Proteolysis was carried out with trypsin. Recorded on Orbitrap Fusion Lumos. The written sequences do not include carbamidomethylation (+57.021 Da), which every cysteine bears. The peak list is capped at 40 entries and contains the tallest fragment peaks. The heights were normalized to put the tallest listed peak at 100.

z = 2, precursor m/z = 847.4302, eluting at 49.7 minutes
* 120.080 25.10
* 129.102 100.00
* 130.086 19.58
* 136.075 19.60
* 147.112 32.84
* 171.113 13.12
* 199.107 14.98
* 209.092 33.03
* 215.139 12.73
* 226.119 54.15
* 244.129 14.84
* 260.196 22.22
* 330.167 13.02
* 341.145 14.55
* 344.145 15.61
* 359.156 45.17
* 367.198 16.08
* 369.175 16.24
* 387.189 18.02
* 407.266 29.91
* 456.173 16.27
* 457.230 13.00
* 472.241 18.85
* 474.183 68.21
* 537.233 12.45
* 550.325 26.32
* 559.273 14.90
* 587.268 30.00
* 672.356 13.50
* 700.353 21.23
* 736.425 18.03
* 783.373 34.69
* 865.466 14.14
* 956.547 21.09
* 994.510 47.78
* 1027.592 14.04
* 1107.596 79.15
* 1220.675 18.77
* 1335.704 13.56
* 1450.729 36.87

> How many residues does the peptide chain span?
Peptide length = 14 residues.

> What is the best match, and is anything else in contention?
DKDDIIEESVE(me)FLK - high, 90%

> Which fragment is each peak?
129.102 y1-H2O; 1107.596 y9; 474.183 b4; 226.119 b2-H2O; 994.510 y8; 359.156 b3; 1450.729 y12; 147.112 y1; 587.268 b5; 407.266 y3; 550.325 y4; 120.080 imm. F; 260.196 y2; 700.353 b6; 130.086 y1-NH3; 472.241 KDDI internal; 1220.675 y10; 736.425 y6; 456.173 b4-H2O; 344.145 DDI internal; 559.273 a5; 244.129 b2; 341.145 b3-H2O; 865.466 y7; 1335.704 y11; 672.356 a6; 330.167 SVE(me) internal; 457.230 DDII internal